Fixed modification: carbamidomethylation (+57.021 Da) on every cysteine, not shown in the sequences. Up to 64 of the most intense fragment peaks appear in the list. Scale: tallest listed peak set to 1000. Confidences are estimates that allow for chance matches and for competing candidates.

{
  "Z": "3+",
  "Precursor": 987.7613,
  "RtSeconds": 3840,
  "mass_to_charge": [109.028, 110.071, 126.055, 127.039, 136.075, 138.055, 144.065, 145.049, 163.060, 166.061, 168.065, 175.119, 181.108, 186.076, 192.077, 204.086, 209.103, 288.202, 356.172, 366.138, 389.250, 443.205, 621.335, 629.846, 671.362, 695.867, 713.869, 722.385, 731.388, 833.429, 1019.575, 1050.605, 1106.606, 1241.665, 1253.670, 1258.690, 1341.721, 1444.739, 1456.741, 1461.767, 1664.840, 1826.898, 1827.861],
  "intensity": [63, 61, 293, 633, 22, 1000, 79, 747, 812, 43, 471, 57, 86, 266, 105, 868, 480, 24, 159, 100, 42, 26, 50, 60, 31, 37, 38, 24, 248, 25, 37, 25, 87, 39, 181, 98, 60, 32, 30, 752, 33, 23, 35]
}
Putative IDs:
* AHFSSLN(HexNAc2Hex8)LTIR: 90%
Mods: an N-glycan of composition HexNAc2Hex8 on N7 | Theoretical neutral mass: 2960.2643 Da | Precursor mass error: -0.8 ppm | Taxon: Mus musculus | Precursor neutral mass: 2960.262 Da
Explained peaks: {"175.12": "y1", "288.20": "y2", "389.25": "y3", "209.10": "b2", "356.17": "b3", "443.21": "b4", "181.11": "a2", "138.06": "ox HexNAc fragment", "144.07": "ox HexNAc fragment", "168.07": "ox HexNAc-2H2O", "186.08": "ox HexNAc-H2O", "204.09": "ox HexNAc", "366.14": "ox HexHexNAc", "629.85": "Y0^2+", "731.39": "Y1^2+", "1258.69": "Y0", "1461.77": "Y1", "1664.84": "Y2", "1826.90": "Y3", "110.07": "imm. H"}

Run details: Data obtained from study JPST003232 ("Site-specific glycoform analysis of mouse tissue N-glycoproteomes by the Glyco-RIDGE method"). Source species: Mus musculus. Sample details: material: stomach. Proteolysis was carried out with trypsin. Instrument of acquisition: LTQ Orbitrap Velos.